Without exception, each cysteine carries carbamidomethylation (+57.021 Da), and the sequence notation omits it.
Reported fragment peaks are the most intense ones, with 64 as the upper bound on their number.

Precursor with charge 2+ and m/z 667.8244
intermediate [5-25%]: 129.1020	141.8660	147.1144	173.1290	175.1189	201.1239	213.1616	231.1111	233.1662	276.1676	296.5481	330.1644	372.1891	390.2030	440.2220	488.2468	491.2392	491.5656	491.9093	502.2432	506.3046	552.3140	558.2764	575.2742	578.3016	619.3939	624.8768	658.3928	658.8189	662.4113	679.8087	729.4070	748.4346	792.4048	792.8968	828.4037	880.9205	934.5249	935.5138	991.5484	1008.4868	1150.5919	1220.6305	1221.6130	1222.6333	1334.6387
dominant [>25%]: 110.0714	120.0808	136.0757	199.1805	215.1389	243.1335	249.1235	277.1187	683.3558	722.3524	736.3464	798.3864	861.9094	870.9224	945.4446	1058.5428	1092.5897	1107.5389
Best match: EFLFN[Deamidated]MYLTR 99%
PTMs: deamidation on N5; Formula: C63H91N13O17S; Intensity explained: 36%; Backbone bonds with an ion: 7 of 9; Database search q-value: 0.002; Precursor neutral mass: 1333.634 Da
Interpreted peaks: [(120.08, "immonium F"), (136.08, "immonium Y"), (175.12, "y(1)+"), (249.12, "a(2)+"), (276.17, "y(2)+"), (277.12, "b(2)+"), (372.19, "b(3)-H2O+"), (390.20, "b(3)+"), (552.31, "y(4)+"), (658.82, "prec-H2O++"), (683.36, "y(5)+"), (798.39, "y(6)+"), (945.44, "y(7)+"), (1058.54, "y(8)+"), (1334.64, "prec+")]

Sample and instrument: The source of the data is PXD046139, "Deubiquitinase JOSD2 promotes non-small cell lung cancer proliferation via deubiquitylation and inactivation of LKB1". Species of origin: Homo sapiens. Digestion protease: trypsin. MS/MS on Q Exactive Plus, fragmentation by HCD.